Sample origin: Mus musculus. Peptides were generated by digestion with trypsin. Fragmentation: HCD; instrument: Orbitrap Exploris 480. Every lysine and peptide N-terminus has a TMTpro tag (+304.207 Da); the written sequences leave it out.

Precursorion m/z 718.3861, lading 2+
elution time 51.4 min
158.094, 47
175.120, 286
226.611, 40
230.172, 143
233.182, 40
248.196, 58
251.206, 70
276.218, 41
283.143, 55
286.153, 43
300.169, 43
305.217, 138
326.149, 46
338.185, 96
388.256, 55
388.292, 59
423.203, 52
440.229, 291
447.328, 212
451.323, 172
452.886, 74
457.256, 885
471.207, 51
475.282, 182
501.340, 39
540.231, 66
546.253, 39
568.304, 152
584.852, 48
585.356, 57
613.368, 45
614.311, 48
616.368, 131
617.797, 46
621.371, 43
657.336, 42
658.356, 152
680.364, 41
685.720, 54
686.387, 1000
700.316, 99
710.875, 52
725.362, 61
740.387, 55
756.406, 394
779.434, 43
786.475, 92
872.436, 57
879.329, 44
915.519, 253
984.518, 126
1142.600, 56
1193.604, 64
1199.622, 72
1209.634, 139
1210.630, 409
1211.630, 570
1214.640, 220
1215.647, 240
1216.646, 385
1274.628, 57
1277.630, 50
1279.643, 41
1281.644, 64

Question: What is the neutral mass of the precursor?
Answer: 1434.758 Da. Working: subtract the proton mass 1.00728 from the m/z, then multiply by 2.

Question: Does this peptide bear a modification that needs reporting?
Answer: Yes - oxidation on M1.

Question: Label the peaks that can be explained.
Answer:
175.120  y1
457.256  y4
657.336  y6
756.406  y7
984.518  y9
680.364  b3
779.434  b4
158.094  y1-NH3
286.153  y2-NH3
440.229  y4-NH3
501.340  b2-CH4SO
616.368  b3-CH4SO
786.475  b5-CH4SO
915.519  b6-CH4SO
686.387  precursor-CH4SO++
283.143  PGQ internal
305.217  whole tag

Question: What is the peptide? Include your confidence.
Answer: M[Oxidation]IDVAEPGQR, probability 0.99

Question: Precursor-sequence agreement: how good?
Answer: A theoretical m/z of 718.3804 puts the error at +8.0 ppm.

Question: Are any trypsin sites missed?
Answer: No missed sites.

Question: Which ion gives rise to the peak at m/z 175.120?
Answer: The peak at m/z 175.120 belongs to y1, i.e. the last residue (R), charge 1+.

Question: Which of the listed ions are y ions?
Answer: y1, y4, y6, y7 and y9.